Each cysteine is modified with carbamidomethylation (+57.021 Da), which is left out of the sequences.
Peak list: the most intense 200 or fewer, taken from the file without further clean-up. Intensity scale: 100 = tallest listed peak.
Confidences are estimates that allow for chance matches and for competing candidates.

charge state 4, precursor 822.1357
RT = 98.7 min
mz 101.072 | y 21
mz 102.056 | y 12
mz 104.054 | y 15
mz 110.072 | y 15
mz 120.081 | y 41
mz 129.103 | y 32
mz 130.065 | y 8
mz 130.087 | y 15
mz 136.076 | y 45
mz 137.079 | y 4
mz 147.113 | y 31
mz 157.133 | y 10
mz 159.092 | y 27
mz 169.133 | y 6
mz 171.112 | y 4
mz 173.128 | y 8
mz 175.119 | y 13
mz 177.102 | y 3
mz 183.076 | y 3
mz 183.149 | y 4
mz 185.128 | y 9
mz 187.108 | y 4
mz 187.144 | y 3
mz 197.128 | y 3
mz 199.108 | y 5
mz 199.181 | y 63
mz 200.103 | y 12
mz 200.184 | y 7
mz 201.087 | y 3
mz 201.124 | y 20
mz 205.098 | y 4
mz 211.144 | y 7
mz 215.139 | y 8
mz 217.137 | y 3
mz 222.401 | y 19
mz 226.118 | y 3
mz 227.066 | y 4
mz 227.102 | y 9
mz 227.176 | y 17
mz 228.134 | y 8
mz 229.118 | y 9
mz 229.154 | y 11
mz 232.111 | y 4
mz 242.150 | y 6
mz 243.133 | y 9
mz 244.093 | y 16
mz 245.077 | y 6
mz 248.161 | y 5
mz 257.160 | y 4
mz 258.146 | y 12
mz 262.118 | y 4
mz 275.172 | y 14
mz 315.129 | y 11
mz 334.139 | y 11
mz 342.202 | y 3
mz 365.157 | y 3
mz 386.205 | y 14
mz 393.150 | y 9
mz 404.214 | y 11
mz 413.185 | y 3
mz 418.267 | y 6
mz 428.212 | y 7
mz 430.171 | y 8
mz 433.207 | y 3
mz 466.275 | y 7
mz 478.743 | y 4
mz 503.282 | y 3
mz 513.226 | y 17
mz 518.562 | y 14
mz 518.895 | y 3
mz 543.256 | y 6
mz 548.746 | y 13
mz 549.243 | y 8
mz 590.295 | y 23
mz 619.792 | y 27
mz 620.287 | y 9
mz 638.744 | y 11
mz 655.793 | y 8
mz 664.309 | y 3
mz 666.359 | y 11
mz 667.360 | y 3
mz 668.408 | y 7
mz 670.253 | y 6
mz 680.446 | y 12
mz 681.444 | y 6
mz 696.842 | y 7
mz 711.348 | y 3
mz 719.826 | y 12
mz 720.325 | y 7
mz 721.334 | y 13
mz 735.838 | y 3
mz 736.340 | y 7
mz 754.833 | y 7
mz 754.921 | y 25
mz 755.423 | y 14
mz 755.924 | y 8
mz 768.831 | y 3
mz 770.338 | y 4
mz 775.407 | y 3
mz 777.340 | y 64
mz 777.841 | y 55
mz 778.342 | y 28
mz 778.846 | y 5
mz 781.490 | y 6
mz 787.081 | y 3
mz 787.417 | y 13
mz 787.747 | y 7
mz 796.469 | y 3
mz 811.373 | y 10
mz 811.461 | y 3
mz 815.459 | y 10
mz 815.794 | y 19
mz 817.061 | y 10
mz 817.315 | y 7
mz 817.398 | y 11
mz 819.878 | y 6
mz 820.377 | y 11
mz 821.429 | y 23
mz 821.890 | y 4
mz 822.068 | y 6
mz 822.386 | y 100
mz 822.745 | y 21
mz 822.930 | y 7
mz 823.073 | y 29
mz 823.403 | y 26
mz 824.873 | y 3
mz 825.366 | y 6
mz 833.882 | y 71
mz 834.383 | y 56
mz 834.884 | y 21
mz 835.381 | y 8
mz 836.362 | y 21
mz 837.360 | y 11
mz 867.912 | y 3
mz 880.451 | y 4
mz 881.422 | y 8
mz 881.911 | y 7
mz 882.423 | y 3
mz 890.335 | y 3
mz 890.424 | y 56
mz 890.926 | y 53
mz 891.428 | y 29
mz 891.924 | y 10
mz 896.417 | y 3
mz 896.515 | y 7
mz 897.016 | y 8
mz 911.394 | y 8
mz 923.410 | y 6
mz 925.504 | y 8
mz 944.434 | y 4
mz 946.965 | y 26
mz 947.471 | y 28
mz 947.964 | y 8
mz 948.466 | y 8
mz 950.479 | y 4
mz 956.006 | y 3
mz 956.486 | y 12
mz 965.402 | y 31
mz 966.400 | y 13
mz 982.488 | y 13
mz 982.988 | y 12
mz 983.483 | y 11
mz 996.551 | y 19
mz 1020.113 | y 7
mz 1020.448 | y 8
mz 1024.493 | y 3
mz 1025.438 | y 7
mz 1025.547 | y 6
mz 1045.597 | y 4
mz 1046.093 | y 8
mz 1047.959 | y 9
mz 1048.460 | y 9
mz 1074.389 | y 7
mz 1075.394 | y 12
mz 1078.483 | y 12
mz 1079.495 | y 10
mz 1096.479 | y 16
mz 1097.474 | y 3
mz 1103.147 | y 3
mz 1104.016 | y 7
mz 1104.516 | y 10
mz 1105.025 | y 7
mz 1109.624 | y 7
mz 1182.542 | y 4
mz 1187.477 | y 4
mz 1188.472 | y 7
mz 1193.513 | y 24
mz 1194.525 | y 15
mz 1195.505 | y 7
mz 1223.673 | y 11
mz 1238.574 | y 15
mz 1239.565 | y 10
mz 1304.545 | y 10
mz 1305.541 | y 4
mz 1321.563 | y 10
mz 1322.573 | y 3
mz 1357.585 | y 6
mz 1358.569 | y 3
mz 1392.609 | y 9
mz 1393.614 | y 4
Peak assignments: 147.113 (y1 +K); 275.172 (y2 +Q); 404.214 (y3 +E); 590.295 (y4 +W); 721.334 (y5 +M); 836.362 (y6 +D); 965.402 (y7 +E); 1078.483 (y8 +L); 1193.513 (y9 +D); 1321.563 (y10 +Q); 1392.609 (y11 +A); 129.103 (b2++ +KK); 655.793 (b11++); 719.826 (b12++ +Q); 777.340 (b13++ +D); 518.562 (b13+++); 833.882 (b14++ +I); 890.424 (b15++ +L); 946.965 (b16++ +L); 982.488 (b17++ +A); 1104.016 (b19++ +QD); 817.061 (b21+++ +LE); 130.087 (y1-NH3); 257.160 (y2-H2O); 258.146 (y2-NH3); 386.205 (y3-H2O); 1304.545 (y10-NH3); 768.831 (b13-NH3++); 824.873 (b14-H2O++); 825.366 (b14-NH3++); 881.422 (b15-H2O++); 881.911 (b15-NH3++); 821.890 (prec++++); 157.133 (int(LA-CO)); 185.128 (int(LA)); 199.181 (int(IL-CO)); 200.103 (int(AQ)); 201.124 (int(DL-CO)); 215.139 (int(LE-CO)); 227.066 (int(DE-H2O)); 227.176 (int(IL)); 229.118 (int(DL)); 243.133 (int(LE)); 244.093 (int(QD)); 245.077 (int(DE)); 315.129 (int(AQD)); 342.202 (int(DIL)); 428.212 (int(LAQD)); 101.072 (imm(Q)); 102.056 (imm(E)); 104.054 (imm(M)); 110.072 (imm(H)); 159.092 (imm(W)); 200.184 (int(IL-CO) iso1); 518.895 (b13+++ iso1); 720.325 (b12++ iso1); 777.841 (b13++ iso1); 778.342 (b13++ iso2); 778.846 (b13++ iso3); 817.398 (b21+++ iso1); 834.383 (b14++ iso1); 834.884 (b14++ iso2); 835.381 (b14++ iso3); 837.360 (y6 iso1); 890.926 (b15++ iso1); 891.428 (b15++ iso2); 891.924 (b15++ iso3); 947.471 (b16++ iso1); 947.964 (b16++ iso2); 948.466 (b16++ iso3); 966.400 (y7 iso1); 982.988 (b17++ iso1); 983.483 (b17++ iso2); 1079.495 (y8 iso1); 1104.516 (b19++ iso1); 1105.025 (b19++ iso2); 1194.525 (y9 iso1); 1305.541 (y10-NH3 iso1); 1322.573 (y10 iso1); 1393.614 (y11 iso1)
Peptide matches: {"KKADLHDEEDEQDILLAQDLEDMWEQK picked at isotope +1": "good, 90%"}
Chemical formula: C140H218N36O53S | Calculated monoisotopic mass: 3283.5191 Da | Explained intensity: 55% | Bonds covered: 17 of 26 | Precursor neutral mass: 3284.514 Da (M+1 peak) | Order taken from the database: A3-E11

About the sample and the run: This one is from Homo sapiens. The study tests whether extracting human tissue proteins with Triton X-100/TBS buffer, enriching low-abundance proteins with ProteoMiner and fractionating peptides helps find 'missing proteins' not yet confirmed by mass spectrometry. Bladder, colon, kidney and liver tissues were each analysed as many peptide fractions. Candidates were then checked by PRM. Sample conditions: material: bladder tissue; method: LC-MS/MS, Q Exactive HF. Digestion enzyme: trypsin. The technique used to fragment the peptides was HCD.